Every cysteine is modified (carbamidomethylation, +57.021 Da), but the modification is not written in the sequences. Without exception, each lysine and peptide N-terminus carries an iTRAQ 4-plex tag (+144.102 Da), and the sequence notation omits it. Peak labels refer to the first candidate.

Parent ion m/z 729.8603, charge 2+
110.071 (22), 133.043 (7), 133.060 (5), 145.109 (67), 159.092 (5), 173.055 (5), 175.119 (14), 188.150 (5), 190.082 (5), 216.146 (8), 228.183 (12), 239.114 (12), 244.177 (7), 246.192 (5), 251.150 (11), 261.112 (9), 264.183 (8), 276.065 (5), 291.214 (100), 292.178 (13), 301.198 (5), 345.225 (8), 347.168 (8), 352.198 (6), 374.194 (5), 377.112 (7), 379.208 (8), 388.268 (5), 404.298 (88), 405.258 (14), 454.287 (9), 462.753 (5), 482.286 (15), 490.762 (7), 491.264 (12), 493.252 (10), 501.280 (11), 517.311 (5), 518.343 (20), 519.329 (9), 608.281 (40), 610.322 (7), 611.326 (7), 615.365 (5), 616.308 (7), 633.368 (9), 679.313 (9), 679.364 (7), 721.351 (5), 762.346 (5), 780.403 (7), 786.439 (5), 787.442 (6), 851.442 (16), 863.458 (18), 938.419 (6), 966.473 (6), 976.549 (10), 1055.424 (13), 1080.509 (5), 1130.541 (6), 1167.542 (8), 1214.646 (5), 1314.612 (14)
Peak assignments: 291.214 y1; 404.298 y2; 519.329 y3; 679.364 y4; 780.403 y5; 851.442 y6; 966.473 y7; 1080.509 y8; 1167.542 y9; 292.178 b1; 379.208 b2; 493.252 b3; 608.281 b4; 679.313 b5; 1055.424 b8; 762.346 b6-H2O; 264.183 a1; 721.351 p-NH3++; 276.065 internal-CD; 377.112 internal-TCD; 133.043 imm. C(cam); 145.109 whole tag
Candidates, best first:
1) FSNDATCDIK (confidence 0.99)
Modifications: only the fixed ones; Chemical formula: C56[13C]6H99N15[15N]2O21S; Mass error: -0.3 ppm; Matched intensity: 55%; Bond coverage: 9 of 9; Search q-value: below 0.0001; Protein: Pyruvate dehydrogenase E1 component subunit alpha, testis-specific form, mitochondrial (Pdha2, P35487); Residues: 31-40; Organism: Mus musculus; Residues the ladder does not order: none

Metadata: Source species: Mus musculus. Conditions of this sample: material: sperm; itraq mix: Cmtm4 knockout and wild type. Digestion enzyme: trypsin. Measured on Q Exactive.